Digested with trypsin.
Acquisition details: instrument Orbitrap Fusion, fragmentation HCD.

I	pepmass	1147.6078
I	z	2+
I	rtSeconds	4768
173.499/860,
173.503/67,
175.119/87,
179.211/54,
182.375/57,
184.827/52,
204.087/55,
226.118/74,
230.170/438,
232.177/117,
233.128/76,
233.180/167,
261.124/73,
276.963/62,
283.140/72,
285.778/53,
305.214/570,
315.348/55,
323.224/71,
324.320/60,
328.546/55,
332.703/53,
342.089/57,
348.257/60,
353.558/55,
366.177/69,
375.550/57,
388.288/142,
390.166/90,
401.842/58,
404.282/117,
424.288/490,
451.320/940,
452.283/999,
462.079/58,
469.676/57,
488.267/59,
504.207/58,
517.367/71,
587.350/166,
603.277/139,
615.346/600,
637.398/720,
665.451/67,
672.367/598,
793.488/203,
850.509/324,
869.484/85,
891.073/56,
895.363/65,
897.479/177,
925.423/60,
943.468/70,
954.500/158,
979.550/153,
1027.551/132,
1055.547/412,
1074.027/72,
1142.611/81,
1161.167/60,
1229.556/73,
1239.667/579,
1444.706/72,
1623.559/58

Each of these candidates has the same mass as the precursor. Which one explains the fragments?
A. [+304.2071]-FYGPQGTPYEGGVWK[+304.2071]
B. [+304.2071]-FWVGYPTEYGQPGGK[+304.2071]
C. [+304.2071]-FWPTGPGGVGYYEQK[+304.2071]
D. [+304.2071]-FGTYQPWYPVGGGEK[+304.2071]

A; [+304.2071]-FYGPQGTPYEGGVWK[+304.2071]. Matches (b and y ions) = 14 for A, 2 for B, 2 for C and 4 for D.

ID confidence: 99%
Explained peaks:
y1 451.320
y2 637.398
y4 793.488
y5 850.509
y6 979.550
y7 1142.611
y8 1239.667
b1 452.283
b2 615.346
b3 672.367
b5 897.479
b6 954.500
b7 1055.547
b10 1444.706
a1 424.288
a2 587.350
a5 869.484
a7 1027.551
internal PQ 226.118
internal PY-CO 233.128
internal PY 261.124
internal GPQ 283.140
internal PYE 390.166
internal PYEGG 504.207
internal PYEGGV 603.277
tag ion 305.214